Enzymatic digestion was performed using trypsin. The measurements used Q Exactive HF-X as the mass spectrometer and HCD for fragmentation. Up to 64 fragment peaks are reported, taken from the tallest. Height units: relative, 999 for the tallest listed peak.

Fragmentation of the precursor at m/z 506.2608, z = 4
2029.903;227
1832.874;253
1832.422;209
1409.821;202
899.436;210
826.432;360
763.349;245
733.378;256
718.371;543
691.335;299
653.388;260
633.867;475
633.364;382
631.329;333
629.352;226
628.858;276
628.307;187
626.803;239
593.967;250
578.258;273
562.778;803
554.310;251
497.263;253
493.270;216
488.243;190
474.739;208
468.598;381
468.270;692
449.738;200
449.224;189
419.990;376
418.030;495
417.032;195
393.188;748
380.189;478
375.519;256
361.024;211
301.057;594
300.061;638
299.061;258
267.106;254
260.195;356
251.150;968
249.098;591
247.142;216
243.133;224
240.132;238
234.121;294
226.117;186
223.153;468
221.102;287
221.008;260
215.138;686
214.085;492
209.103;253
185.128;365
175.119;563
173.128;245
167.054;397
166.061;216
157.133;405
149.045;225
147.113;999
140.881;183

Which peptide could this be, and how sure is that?
IEHLYKNPQAHIEGNMK
Conf.: firm, 99%

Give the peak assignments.
147.113 (y1) | 449.224 (y4) | 578.258 (y5) | 691.335 (y6) | 899.436 (y8) | 562.778 (y10++) | 375.519 (y10+++) | 593.967 (y15+++) | 243.133 (b2) | 380.189 (b3) | 493.270 (b4) | 247.142 (b4++) | 449.738 (b7++) | 215.138 (a2)

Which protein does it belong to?
GDP-mannose 4,6 dehydratase (GMDS, O60547), residues 65 to 81.

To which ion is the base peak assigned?
The ion at m/z 147.113 is y1, corresponding to the last residue (K), charge 1+.

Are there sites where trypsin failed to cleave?
1 left uncut: after K6.

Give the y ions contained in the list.
y1, y4, y5, y6, y8, y10 and y15.